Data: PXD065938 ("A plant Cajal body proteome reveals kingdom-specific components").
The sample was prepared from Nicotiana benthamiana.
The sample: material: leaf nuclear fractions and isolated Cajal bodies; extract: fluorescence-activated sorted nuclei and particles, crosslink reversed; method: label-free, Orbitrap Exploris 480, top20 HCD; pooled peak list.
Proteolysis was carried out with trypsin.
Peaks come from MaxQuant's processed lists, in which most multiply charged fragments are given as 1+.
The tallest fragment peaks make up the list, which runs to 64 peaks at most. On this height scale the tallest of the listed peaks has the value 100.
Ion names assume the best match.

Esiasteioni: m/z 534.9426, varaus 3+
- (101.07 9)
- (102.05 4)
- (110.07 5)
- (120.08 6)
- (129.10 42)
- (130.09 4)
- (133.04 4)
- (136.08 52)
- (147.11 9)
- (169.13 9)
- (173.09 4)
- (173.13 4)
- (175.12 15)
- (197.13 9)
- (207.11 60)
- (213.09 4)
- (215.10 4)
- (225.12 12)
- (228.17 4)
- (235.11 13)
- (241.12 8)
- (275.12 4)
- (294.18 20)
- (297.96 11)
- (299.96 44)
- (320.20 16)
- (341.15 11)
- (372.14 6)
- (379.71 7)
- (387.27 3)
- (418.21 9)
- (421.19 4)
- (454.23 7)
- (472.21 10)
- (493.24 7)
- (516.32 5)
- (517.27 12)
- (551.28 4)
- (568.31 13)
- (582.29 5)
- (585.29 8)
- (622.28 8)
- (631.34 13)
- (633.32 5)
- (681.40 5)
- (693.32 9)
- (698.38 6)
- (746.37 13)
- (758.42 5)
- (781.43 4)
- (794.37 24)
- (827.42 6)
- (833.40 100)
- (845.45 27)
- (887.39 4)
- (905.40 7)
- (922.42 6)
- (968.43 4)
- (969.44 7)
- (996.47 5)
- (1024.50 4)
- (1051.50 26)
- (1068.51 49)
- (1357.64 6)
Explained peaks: Q immonium 101.07, E immonium 102.05, y1-H2O 129.10, y1-NH3 130.09, y1 147.11, b2 228.17, y3-H2O 418.21, y4 493.24, b5-NH3 551.28, b5 568.31, y10(2+) 582.29, y5 622.28, b6 681.40, y6 693.32, y7 794.37, y8-NH3 905.40, y8 922.42, y12-H2O 1357.64
Ranked matches:
1) KVPDQLQTAEGW[+15.9949]SK (weak, 40%)